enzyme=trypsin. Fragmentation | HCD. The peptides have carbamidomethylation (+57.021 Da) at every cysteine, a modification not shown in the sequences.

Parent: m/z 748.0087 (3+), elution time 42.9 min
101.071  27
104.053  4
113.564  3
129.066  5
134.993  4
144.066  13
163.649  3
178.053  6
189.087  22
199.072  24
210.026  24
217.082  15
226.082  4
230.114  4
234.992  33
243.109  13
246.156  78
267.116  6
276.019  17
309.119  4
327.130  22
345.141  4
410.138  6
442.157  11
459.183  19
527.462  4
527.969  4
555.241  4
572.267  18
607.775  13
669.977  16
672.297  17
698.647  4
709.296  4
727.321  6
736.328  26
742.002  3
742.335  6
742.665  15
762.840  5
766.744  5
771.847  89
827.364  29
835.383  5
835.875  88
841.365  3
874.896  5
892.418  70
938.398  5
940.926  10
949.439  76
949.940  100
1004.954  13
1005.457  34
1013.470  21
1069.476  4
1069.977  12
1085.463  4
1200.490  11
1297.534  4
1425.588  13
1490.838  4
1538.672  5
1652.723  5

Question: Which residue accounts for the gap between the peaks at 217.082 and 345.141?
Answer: They sit 128.059 apart, and that matches glutamine (Q) (residue mass 128.059).

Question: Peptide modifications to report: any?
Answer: Yes, record deamidation on N16.

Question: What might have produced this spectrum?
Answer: DTQNLQAQEEEREFYN[+0.9840]AR, near certain, 99%

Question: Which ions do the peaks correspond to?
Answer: y2 at 246.156, y9++ at 607.775, y10++ at 672.297, y11++ at 736.328, y12++ at 771.847, y13++ at 835.875, y14++ at 892.418, y15++ at 949.439, y16++ at 1013.470, b2 at 217.082, b3 at 345.141, b4 at 459.183, b5 at 572.267, y11-H2O++ at 727.321, y12-H2O++ at 762.840, y13-H2O at 1652.723, y13-NH3++ at 827.364, y15-NH3++ at 940.926, y16-NH3++ at 1004.954, b2-H2O at 199.072, b3-H2O at 327.130, b4-NH3 at 442.157, b5-NH3 at 555.241, a2 at 189.087, prec-H2O+++ at 742.002, prec-NH3+++ at 742.335, internal-TQ at 230.114, internal-QN at 243.109, imm(Q) at 101.071, prec-NH3+++ M+1 at 742.665, y15++ M+1 at 949.940